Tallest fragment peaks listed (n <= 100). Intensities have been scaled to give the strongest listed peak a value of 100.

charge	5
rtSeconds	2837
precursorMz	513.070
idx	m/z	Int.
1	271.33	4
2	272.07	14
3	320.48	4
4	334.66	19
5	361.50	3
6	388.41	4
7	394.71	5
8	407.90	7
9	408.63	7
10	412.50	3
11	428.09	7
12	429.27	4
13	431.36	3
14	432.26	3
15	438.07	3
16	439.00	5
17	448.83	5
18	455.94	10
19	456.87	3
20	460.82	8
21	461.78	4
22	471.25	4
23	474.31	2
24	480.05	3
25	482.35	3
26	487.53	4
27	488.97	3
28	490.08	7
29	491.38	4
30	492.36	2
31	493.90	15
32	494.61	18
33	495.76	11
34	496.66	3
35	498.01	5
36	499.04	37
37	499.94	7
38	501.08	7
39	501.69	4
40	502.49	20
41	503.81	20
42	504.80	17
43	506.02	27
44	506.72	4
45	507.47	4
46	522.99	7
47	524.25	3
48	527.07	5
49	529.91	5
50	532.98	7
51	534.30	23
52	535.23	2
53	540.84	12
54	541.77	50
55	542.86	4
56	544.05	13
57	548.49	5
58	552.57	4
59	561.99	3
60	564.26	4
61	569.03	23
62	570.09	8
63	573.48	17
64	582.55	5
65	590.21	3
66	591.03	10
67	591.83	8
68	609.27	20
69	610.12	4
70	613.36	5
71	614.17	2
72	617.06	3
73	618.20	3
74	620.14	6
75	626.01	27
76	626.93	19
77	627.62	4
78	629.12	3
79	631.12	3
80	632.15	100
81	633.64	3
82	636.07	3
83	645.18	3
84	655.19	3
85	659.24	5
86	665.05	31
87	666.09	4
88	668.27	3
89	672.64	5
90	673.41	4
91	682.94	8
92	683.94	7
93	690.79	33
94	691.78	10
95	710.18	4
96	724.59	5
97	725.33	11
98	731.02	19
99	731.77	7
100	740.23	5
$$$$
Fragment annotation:
y10²⁺ 541.77
y17³⁺ 632.15
y18³⁺ +V 665.05
b6 668.27
b6²⁺ 334.66
b7 +G 725.33
b11²⁺ 609.27
b12²⁺ +Y 690.79
y2 or b2 272.07
Potential peptides:
1. DRPSLVGEHLIYVSTHQNSGVPR | 0.99
Monoisotopic mass: 2560.3146 Da
Share of listed intensity explained: 30%
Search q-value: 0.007
Precursor neutral mass: 2560.314 Da
Order not fixed by the main ion series: D1-L5, E8-I11, S14-R23

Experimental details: The digestion used trypsin. The technique used to fragment the peptides was CID. Low-resolution MS/MS; allow 0.5 m/z on fragment masses.